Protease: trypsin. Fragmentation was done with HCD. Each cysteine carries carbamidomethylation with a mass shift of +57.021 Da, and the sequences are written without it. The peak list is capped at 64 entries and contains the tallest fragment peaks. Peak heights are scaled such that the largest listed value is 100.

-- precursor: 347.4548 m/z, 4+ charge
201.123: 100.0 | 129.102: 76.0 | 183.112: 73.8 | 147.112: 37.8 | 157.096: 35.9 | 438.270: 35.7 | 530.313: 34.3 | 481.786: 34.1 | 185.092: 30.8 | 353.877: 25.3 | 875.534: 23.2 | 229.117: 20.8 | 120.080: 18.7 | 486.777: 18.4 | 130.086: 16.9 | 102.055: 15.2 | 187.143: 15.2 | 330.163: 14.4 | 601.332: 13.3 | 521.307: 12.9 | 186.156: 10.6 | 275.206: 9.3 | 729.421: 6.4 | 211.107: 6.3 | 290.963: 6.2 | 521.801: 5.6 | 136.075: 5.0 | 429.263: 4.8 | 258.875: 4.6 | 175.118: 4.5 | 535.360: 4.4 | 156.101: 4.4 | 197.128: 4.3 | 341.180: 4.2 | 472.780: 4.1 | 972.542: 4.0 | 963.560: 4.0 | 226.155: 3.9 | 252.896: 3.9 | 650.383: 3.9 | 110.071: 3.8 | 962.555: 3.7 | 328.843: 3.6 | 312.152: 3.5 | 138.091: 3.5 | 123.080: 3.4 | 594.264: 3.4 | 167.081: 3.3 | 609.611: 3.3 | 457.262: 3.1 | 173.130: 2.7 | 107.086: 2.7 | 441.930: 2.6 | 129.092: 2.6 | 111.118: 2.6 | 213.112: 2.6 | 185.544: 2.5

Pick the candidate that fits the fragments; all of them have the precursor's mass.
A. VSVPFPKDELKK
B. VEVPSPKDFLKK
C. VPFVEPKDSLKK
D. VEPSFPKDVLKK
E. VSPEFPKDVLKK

B, that is, VEVPSPKDFLKK. Match counts for b and y ions: 3 for A, 11 for B, 4 for C, 3 for D and 2 for E.

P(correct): 99%
Identified fragments: a2 = 201.123; y1-H2O = 129.102; y1 = 147.112; internal PS-CO = 157.096; y7^2+ = 438.270; y9^2+ = 530.313; y8^2+ = 481.786; internal PS = 185.092; y9^3+ = 353.877; y7 = 875.534; b2 = 229.117; immonium F = 120.080; y1-NH3 = 130.086; immonium E = 102.055; internal PKDFL = 601.332; y9-H2O^2+ = 521.307; y2 = 275.206; internal PKDFLK = 729.421; b2-H2O = 211.107; y9-NH3^2+ = 521.801; y7-H2O^2+ = 429.263; y4 = 535.360; internal VP = 197.128; internal PKD = 341.180; y8-H2O^2+ = 472.780; y8 13C = 963.560; internal PK = 226.155; y5 = 650.383; y8 = 962.555; internal PS-H2O = 167.081